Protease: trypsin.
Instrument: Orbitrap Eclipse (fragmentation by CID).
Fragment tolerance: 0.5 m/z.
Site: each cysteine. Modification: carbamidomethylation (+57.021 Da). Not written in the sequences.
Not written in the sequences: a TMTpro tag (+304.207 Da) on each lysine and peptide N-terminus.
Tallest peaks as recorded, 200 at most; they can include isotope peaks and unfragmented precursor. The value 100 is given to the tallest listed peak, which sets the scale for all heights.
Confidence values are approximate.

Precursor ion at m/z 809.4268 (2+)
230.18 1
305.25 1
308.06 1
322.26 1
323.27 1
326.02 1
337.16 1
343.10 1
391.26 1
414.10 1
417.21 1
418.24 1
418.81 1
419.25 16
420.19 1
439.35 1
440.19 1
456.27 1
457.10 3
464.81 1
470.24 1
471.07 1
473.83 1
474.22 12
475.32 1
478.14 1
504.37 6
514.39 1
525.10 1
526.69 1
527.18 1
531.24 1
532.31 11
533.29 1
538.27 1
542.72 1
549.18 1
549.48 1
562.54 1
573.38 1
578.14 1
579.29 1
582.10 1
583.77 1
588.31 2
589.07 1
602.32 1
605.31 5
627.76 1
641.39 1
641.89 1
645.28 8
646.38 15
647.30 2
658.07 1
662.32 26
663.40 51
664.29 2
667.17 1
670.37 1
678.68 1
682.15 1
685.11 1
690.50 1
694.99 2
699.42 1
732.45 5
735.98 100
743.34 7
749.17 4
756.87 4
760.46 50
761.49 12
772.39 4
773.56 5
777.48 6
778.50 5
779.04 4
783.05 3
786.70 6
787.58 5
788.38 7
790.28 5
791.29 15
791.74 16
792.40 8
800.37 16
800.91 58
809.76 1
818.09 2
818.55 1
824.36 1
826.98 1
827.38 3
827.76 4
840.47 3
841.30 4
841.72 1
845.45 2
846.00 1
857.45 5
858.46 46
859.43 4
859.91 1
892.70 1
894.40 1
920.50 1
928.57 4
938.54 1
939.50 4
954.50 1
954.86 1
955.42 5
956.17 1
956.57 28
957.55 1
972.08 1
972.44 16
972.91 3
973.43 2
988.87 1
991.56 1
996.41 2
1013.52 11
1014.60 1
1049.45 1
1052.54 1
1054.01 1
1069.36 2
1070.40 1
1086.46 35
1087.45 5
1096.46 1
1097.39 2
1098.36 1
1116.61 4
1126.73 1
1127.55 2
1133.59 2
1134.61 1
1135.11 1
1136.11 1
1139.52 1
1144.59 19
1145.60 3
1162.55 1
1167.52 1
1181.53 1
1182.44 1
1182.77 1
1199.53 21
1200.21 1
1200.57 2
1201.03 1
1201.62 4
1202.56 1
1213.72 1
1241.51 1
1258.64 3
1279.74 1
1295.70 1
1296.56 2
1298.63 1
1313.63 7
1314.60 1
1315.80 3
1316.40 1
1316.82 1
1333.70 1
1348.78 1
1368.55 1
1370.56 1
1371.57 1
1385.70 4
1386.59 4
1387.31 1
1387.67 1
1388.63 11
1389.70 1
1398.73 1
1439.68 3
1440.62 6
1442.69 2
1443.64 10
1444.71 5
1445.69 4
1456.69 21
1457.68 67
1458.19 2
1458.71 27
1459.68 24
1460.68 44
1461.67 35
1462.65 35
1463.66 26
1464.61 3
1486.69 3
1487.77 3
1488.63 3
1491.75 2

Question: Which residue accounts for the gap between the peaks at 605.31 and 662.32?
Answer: Peak-to-peak difference 57.01; matches glycine (G), residue mass 57.02.

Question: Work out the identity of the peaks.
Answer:
419.25  b1
420.19  b1 M+1
474.22  y5
475.32  y5 M+1
504.37  a2
532.31  b2
533.29  b2 M+1
605.31  y6
645.28  y7-NH3
646.38  b3
647.30  b3 M+1
662.32  y7
732.45  a4
760.46  b4
800.91  precursor-H2O++
840.47  b5-NH3
857.45  b5
858.46  y9
859.43  y9 M+1
928.57  a6
939.50  b6-NH3
955.42  y10-NH3
956.57  b6
957.55  b6 M+1
972.44  y10
1013.52  b7
1014.60  b7 M+1
1086.46  y11
1087.45  y11 M+1
1116.61  a8
1127.55  b8-NH3
1144.59  b8
1145.60  b8 M+1
1199.53  y12
1201.62  b9
1202.56  b9 M+1
1258.64  b10
1315.80  b11
1443.64  b12
1444.71  b12 M+1

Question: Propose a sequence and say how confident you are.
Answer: NINNPVGMGGGQR (prob. 99%)

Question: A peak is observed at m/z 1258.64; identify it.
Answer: The ion b10 accounts for m/z 1258.64: the first 10 residues (NINNPVGMGG), charge 1+.

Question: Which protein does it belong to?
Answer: Uncharacterized protein (KY5_6638, A0A291QJH4), residues 4 to 16.